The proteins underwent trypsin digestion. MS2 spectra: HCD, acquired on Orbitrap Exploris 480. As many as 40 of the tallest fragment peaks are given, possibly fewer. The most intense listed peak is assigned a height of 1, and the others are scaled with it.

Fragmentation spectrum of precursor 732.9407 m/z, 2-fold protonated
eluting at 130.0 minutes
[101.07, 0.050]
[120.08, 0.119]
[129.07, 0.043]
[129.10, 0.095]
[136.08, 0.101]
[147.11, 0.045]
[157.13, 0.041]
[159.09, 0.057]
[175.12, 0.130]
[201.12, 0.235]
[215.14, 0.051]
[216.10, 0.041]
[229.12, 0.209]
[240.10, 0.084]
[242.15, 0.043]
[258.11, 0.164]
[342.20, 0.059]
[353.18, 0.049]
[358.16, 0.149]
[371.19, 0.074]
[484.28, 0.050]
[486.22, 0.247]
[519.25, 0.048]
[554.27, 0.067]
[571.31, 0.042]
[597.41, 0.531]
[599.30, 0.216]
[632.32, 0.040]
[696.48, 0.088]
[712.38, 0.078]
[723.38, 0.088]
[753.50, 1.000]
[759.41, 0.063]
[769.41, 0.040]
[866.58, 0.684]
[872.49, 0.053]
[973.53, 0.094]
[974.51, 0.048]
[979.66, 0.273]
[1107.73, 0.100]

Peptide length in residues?
Its length is 13 residues.

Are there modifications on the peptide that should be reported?
No, there is none to report.

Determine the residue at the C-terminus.
R (arginine).

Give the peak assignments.
y1 +R 175.12, y5 597.41, y6 +V 696.48, y7 +G 753.50, y8 +L 866.58, y9 +L 979.66, y10 +Q 1107.73, b2 +DL 229.12, b3 +E 358.16, b4 +Q 486.22, b5 +L 599.30, b6 +L 712.38, b7 +G 769.41, a2 201.12, internal EQ-18 240.10, internal QL 242.15, internal EQ 258.11, internal LEQ-18 353.18, internal LEQ 371.19, internal LEQL 484.28, Q immonium 101.07

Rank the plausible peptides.
DLEQLLGVPLLVR, firm, 99%

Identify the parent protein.
LysR family transcriptional regulator (pRL120275, Q1M4I5, Rhizobium johnstonii), residues 141 to 153; it is shared, with other genes numbering 2.

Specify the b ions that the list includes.
b2, b3, b4, b5, b6 and b7.